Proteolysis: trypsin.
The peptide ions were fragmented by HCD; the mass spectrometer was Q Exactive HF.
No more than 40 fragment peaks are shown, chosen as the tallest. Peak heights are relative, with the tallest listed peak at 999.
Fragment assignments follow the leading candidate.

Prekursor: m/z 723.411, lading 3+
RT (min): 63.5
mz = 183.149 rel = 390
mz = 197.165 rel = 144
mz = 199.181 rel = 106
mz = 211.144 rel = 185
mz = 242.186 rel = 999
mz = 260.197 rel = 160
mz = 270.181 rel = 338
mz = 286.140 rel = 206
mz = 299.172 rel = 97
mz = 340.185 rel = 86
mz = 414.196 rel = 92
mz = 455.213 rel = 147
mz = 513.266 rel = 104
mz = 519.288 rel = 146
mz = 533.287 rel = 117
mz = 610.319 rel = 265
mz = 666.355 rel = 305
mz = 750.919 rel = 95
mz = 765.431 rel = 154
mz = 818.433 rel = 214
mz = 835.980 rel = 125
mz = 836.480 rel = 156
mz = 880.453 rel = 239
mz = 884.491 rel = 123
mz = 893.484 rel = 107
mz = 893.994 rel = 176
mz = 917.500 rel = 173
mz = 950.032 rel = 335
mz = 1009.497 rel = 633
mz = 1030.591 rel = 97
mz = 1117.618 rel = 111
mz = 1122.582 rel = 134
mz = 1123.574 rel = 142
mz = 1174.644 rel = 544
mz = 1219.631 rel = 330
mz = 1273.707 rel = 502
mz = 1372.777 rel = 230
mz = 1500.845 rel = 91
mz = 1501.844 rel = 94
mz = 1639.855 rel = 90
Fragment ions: y(2) = 260.197; y(7) = 818.433; y(8) = 917.500; y(9) = 1030.591; y(10) = 1117.618; y(11) = 1174.644; y(12) = 1273.707; y(13) = 1372.777; y(14) = 1500.845; y(14)++ = 750.919; y(16)++ = 835.980; y(17)++ = 893.484; y(18)++ = 950.032; b(2) = 270.181; y(17)-H2O++ = 884.491; a(2) = 242.186; internal LDG = 286.140; internal GIQ = 299.172; internal DGIQ = 414.196; y(16)++ 13C = 836.480; y(17)++ 13C = 893.994; y(14) 13C = 1501.844
Leading candidate: [+57.0215]-LVLDGIQVVGSLVGTREDLK - 0.35; else anything else - 0.65